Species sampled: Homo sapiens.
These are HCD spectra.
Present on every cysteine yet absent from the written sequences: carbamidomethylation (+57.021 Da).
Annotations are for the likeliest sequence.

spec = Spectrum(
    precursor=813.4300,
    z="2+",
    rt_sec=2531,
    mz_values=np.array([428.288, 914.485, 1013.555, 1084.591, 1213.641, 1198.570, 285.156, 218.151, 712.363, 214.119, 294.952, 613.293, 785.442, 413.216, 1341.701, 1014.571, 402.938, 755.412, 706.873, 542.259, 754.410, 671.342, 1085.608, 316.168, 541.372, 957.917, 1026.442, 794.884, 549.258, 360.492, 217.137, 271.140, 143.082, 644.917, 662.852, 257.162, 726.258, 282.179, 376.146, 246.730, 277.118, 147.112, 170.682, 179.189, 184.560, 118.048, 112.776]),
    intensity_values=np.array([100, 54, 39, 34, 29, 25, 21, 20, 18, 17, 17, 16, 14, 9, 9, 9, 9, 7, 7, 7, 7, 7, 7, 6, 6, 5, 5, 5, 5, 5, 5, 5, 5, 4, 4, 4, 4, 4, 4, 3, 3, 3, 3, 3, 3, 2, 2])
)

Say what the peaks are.
b2 (143.082), y1 (147.112), b3 (214.119), y2 (218.151), a4 (257.162), internal AAQ (271.140), internal PIA (282.179), b4 (285.156), b5 (413.216), y4 (428.288), y5 (541.372), b6 (542.259), b7 (613.293), y13++ (706.873), b8 (712.363), y7 (785.442), y8 (914.485), y9 (1013.555), y10 (1084.591), b12 (1198.570), y11 (1213.641), y12 (1341.701)

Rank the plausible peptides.
AAAAQEAVEEDIPIAK, probability 0.90

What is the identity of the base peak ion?
The ion y4 accounts for m/z 428.288: the last 4 residues (PIAK), charge 1+.

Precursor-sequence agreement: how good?
The calculated value is m/z 813.4227, and the resulting error is +9.0 ppm.

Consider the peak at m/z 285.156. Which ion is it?
Ion b4 is the peak at m/z 285.156: the first 4 residues (AAAA), charge 1+.

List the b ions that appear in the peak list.
b2, b3, b4, b5, b6, b7, b8 and b12.